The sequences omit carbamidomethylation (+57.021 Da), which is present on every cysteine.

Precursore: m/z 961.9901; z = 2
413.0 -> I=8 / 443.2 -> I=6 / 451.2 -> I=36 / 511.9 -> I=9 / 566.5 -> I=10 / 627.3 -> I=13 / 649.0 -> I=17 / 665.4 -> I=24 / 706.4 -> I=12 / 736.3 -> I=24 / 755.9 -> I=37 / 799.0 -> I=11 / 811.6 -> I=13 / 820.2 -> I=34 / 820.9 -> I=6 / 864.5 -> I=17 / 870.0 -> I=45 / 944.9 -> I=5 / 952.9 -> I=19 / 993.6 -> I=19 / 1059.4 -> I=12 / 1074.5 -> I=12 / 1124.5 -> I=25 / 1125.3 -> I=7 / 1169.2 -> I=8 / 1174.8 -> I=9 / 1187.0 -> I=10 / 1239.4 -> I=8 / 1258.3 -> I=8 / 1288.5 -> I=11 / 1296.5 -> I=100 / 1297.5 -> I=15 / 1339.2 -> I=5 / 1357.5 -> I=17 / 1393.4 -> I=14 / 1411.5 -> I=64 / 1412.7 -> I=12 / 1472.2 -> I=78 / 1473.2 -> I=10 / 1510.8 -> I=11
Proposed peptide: ALVEVDGDMEKAVDYLR
Confidence: confident
Elemental formula: C83H135N21O29S | Monoisotopic mass: 1921.9455 Da | Share of listed intensity explained: 72% | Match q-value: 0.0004 | Protein match: Elongation factor Ts (tsf, A0A2T5IK99) | Protein positions: 26-42 | Neutral mass: 1921.966 Da | Order not shown by the fragments: A1-L2, G7-D8, Y15-R17
Interpreted peaks:
* 413.0 = b(4)
* 451.2 = y(3)
* 627.3 = b(6)
* 649.0 = y(11)(2+)
* 665.4 = y(5)
* 706.4 = y(12)(2+)
* 736.3 = y(6)
* 755.9 = y(13)(2+)
* 820.2 = y(14)(2+)
* 864.5 = y(7)
* 870.0 = y(15)(2+)
* 952.9 = prec-18(2+)
* 993.6 = y(8)
* 1059.4 = b(10)
* 1124.5 = y(9)
* 1125.3 = y(9) M+1
* 1258.3 = b(12)
* 1296.5 = y(11)
* 1297.5 = y(11) M+1
* 1357.5 = b(13)
* 1411.5 = y(12)
* 1412.7 = y(12) M+1
* 1510.8 = y(13)

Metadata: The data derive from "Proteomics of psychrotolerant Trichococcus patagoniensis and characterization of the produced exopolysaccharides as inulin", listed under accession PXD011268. Source species: Trichococcus patagoniensis. Recorded for this sample: strain: DSM 18806T; material: cells; treatment: growth at 30 °C; extract: French press lysate, in-gel tryptic digest; fraction: gel slice c. Enzymatic digestion was performed using trypsin. Measured on LTQ Orbitrap (CID). Low-resolution MS/MS; allow 0.5 m/z on fragment masses.